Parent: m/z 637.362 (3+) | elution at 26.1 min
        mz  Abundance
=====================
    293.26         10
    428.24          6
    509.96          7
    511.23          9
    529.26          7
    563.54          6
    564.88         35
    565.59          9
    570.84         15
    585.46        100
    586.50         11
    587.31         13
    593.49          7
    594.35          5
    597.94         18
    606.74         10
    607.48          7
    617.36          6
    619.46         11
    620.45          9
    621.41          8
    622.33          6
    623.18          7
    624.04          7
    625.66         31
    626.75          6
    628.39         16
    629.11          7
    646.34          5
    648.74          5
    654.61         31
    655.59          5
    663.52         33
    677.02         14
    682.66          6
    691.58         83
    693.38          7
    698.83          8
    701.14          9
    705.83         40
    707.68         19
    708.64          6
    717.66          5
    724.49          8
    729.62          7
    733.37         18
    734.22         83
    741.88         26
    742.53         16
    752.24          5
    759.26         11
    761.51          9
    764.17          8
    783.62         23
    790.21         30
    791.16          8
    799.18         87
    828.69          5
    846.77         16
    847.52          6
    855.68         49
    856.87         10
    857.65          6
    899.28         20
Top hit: SEKPSGIFEKDYIVLGK
Confidence: 0.70
Precursor neutral mass: 1909.064 Da
Peak labels: y10++ (606.74), y14++ (783.62), y15++ (847.52), y15+++ (565.59), b5-H2O or y5-H2O (511.23), y12++ or b12++ (691.58)

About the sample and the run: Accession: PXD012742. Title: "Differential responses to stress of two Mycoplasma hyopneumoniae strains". The study covers Mesomycoplasma hyopneumoniae J and Mesomycoplasma hyopneumoniae 7448. Recorded for this sample: strain: 7448; treatment: control (no stress). The digesting enzyme was trypsin. Peptides were fragmented with CID and the spectra were recorded on LTQ Orbitrap Elite. Expect fragment mass errors of up to 0.5 m/z.